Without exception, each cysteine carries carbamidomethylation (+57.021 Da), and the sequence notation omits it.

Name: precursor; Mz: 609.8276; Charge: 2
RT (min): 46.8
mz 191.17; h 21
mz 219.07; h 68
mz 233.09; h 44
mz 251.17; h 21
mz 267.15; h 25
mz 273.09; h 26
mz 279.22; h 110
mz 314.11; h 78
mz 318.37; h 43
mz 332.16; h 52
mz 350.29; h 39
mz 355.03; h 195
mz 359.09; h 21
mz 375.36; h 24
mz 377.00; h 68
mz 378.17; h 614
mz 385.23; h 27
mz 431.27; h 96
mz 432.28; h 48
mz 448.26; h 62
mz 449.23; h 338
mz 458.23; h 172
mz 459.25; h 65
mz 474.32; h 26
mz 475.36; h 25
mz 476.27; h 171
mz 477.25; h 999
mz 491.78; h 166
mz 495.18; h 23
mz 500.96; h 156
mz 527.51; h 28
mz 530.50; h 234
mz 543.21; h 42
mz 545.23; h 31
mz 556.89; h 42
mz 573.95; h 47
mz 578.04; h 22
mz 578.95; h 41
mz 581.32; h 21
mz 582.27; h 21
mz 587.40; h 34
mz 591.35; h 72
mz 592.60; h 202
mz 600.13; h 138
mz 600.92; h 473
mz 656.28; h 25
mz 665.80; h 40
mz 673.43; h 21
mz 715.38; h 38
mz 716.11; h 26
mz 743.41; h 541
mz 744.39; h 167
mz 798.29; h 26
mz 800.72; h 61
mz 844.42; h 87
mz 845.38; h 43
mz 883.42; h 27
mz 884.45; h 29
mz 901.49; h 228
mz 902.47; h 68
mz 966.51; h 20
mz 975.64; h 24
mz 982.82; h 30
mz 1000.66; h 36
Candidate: FAVGTPTAAQQK
Confidence: 99%
Mods: none; Formula: C54H87N15O17; Calculated mass: 1217.6404 Da; Error: +0.2 ppm; From protein: Lipoprotein (MXAN_2276, Q1DA26); Location: 132-143
What each peak is:
474.32	y4+
743.41	y7+ +PTA
844.42	y8+ +T
901.49	y9+ +G
500.96	y10++ +V
219.07	b2+ +FA
476.27	b5+ +VGT
385.23	y3-H2O+
883.42	y9-H2O+
884.45	y9-NH3+
491.78	y10-H2O++
458.23	b5-H2O+
656.28	b7-H2O+
191.17	a2+
448.26	a5+
600.92	precursor-H2O++
744.39	y7+ iso1
845.38	y8+ iso1
902.47	y9+ iso1

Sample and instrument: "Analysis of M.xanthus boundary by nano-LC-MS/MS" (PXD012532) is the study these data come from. Species of origin: Myxococcus xanthus DK 1622. Sample conditions: strain: DK1622; material: colony cells from interaction zone; medium: CTT agar (1.5%); pairing: wild type with wild type (non-boundary); genotype: wild type. Enzymatic digestion was performed using trypsin. Instrument used: LTQ Orbitrap Velos. Fragmentation used: CID. Fragments were measured at unit resolution, so match them within 0.5 m/z.